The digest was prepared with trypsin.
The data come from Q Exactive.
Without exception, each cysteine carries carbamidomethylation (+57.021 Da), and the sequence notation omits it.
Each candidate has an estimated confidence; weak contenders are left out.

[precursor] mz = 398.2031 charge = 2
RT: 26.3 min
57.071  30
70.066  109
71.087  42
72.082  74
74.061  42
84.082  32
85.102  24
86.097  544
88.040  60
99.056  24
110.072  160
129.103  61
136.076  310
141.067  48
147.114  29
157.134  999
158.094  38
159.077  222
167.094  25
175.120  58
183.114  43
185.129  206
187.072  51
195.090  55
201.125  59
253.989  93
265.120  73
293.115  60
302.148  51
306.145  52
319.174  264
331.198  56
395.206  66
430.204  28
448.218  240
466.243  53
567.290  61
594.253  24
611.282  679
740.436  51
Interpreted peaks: 175.120 is y1 | 319.174 is y3 | 448.218 is y4 | 611.282 is y5 | 306.145 is y5^2 | 185.129 is b2 | 158.094 is y1-NH3 | 302.148 is y3-NH3 | 430.204 is y4-H2O | 594.253 is y5-NH3 | 157.134 is a2 | 265.120 is int YE-CO | 293.115 is int YE | 86.097 is immonium L/I | 136.076 is immonium Y
Top candidate: AIYESGR [high]
Molecular formula: C34H54N10O12; Precursor mass error: -0.8 ppm; Share of listed intensity explained: 70%; Bond coverage: 4 of 6; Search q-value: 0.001; Observed mass: 794.392 Da; Order taken from the database: A1-I2, S5-G6